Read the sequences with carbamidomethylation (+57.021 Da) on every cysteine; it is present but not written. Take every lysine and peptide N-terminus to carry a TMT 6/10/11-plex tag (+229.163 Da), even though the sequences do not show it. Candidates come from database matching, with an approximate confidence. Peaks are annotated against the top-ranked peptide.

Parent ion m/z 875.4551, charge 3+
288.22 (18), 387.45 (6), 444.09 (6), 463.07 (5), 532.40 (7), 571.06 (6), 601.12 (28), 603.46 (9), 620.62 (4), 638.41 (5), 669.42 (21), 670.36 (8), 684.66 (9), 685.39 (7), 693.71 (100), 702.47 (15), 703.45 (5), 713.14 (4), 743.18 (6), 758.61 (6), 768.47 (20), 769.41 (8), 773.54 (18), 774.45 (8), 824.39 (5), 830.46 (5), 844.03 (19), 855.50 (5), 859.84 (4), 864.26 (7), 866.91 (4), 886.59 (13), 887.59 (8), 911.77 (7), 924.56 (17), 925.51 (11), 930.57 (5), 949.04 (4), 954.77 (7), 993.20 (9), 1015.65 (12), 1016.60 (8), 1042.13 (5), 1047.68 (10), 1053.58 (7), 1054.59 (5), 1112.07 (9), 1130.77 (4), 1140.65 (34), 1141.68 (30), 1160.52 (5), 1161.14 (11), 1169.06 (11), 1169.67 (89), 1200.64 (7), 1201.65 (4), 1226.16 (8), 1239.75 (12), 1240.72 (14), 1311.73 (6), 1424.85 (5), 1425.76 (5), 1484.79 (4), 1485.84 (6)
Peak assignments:
288.22 y2
532.40 y4
571.06 y10(2+)
601.12 b10(2+)
603.46 b4
620.62 y11(2+)
669.42 y5
670.36 y5 M+1
684.66 b12-H2O(2+)
693.71 b12(2+)
702.47 b5
703.45 b5 M+1
713.14 y13(2+)
743.18 b13(2+)
768.47 y6
769.41 y6 M+1
773.54 b6
774.45 b6 M+1
886.59 b7
887.59 b7 M+1
924.56 y8
925.51 y8 M+1
1015.65 b8
1016.60 b8 M+1
1053.58 y9
1054.59 y9 M+1
1140.65 y10
1141.68 y10 M+1
1169.06 b21(2+)
1200.64 b10
1201.65 b10 M+1
1239.75 y11
1424.85 y13
1484.79 b13
Interpretation: ASSQVALENANAVSEGVVHEDLR, probability 99%
Precursor mass error: +1.1 ppm
Intensity explained: 63%
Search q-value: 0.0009
Protein match: Nucleolar protein 56 (NOP56, O00567)
Taxon: Homo sapiens
Measured neutral mass: 2623.343 Da
Peptide ends: one end was not made by the enzyme

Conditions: Organism of origin: Homo sapiens. Conditions of this sample: run type: fraction series; strain: Jurkat; material: cells; health: T-cell acute lymphoblastic leukemia cell line; time: 4 hours; tmt channels: vehicle (DMSO) x3, ALV1 1 µM, ALV2 1 µM; fraction: 22. The digestion used trypsin. Precursors were fragmented using CID; instrument: Orbitrap Fusion Lumos. Expect fragment mass errors of up to 0.5 m/z.